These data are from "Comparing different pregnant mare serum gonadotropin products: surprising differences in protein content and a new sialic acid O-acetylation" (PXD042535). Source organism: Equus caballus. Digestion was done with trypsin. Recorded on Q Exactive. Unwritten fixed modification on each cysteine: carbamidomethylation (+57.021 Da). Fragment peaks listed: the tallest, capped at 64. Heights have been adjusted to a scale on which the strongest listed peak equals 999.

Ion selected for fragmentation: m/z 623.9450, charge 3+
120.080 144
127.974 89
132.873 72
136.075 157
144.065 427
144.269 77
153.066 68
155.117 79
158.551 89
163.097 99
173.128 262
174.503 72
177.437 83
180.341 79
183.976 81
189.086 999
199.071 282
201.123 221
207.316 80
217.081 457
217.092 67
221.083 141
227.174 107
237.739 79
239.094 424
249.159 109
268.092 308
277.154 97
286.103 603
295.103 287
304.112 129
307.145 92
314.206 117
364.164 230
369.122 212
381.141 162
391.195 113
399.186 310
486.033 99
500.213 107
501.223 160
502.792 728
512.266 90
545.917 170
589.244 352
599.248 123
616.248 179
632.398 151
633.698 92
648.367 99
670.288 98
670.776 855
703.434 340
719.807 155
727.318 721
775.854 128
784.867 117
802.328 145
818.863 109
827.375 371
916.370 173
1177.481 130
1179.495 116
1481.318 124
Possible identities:
1. DTSLLYNFNWDHCGK - 99%
Modifications: only the fixed ones; Theoretical neutral mass: 1868.8152 Da; Explained intensity: 57%; Bond coverage: 10 of 14; Order taken from the database: D1-T2, N7-F8, C13-K15
Fragment assignments: y3 364.164, y4 501.223, y5 616.248, y6 802.328, y7 916.370, y9 1177.481, y9++ 589.244, y10++ 670.776, y11++ 727.318, y13++ 827.375, b2 217.081, b3 304.112, y13-NH3++ 818.863, b2-H2O 199.071, b3-H2O 286.103, b4-H2O 399.186, b5-H2O 512.266, a2 189.086, int(SL-CO) 173.128, int(SL) 201.123, int(LL) 227.174, int(LY-CO) 249.159, int(LY) 277.154, int(SLL) 314.206, int(LYN) 391.195, immonium F 120.080, immonium Y 136.075